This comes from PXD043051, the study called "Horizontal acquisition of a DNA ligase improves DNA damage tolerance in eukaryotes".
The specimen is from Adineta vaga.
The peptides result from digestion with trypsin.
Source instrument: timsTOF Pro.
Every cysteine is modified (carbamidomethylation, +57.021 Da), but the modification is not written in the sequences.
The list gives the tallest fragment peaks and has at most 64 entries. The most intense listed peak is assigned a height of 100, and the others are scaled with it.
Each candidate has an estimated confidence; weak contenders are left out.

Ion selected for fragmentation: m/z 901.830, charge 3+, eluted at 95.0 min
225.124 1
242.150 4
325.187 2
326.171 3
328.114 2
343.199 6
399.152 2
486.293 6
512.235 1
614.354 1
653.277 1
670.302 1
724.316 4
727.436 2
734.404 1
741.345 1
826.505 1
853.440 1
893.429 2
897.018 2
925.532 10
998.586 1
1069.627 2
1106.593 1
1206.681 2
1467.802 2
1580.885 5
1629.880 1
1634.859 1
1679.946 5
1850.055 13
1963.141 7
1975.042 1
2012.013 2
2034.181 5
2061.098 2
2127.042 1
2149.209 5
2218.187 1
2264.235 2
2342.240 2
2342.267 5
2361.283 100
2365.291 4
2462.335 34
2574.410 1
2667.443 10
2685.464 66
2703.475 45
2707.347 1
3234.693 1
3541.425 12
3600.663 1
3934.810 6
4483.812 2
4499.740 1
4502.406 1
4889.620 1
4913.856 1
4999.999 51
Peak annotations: 2361.283 (y22+); 2703.475 (p+); 2462.335 (y23+); 1850.055 (y17+); 925.532 (y17++); 1963.141 (y18+); 486.293 (y4+); 343.199 (b3+); 2149.209 (y20+); 1679.946 (y15+); 2034.181 (y19+); 1580.885 (y14+); 242.150 (b2+); 724.316 (b7-NH3+); 326.171 (b3-NH3+); 328.114 (PDD internal); 1467.802 (y13+); 1069.627 (y10+); 727.436 (y6+); 897.018 (y16++); 2264.235 (y21+); 1206.681 (y11+); 399.152 (PDDA internal); 893.429 (b9-H2O+); 325.187 (b3-H2O+); 998.586 (y9+); 853.440 (b16++); 2218.187 (b21+); 512.235 (PDDAL internal); 653.277 (b6-NH3+); 1634.859 (b15+); 614.354 (y5+); 741.345 (b7+); 225.124 (b2-NH3+); 734.404 (y13++); 670.302 (b6+); 826.505 (y7+)
Assignment: QLTPDDALGIVLFNHAATVLQPIEK [very high, 99%]
Modifications: none | Chemical formula: C123H199N31O37 | Calculated monoisotopic mass: 2702.4643 Da | Bond coverage: 18 of 24 | Observed mass: 2702.468 Da | Stretches of unproven order: Q1-L2, F13-N14, A17-T18, P22-K25